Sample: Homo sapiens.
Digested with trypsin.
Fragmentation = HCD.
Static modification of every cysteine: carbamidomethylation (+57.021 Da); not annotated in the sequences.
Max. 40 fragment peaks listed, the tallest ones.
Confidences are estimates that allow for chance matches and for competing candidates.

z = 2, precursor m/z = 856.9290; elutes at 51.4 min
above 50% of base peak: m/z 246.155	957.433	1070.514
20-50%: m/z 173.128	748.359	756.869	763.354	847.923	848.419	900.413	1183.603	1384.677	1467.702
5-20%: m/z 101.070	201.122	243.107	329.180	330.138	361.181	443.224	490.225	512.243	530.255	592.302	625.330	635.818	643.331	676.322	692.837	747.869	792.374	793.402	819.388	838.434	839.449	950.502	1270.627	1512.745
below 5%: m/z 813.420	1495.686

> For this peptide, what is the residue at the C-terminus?
R (arginine).

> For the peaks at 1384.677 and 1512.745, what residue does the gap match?
The gap amounts to 128.068; the matching residue is glutamine (Q) at residue mass 128.059.

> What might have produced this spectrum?
SIQNSLLGHSSVEDAR
Conf.: 0.99

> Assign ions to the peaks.
y9 = 957.433, y10 = 1070.514, y2 = 246.155, precursor-NH3^2 = 848.419, y7 = 763.354, y14-NH3^2 = 748.359, y14^2 = 756.869, y8 = 900.413, a2 = 173.128, b14 = 1467.702, y11 = 1183.603, y13 = 1384.677, precursor-H2O^2 = 847.923, b5 = 530.255, y12 = 1270.627, b3 = 329.180, y13^2 = 692.837, imm Q = 101.070, y14-H2O^2 = 747.869, b2 = 201.122, y6 = 676.322, b5-H2O = 512.243, b9 = 950.502, b6-H2O = 625.330, b4 = 443.224, y3 = 361.181, y14 = 1512.745, internal QN = 243.107, internal QNS = 330.138, y12^2 = 635.818, b6 = 643.331, y4 = 490.225, y11^2 = 592.302, y14-NH3 = 1495.686, y15^2 = 813.420

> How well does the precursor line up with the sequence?
By calculation the m/z is 856.9317, which means an error of -3.2 ppm.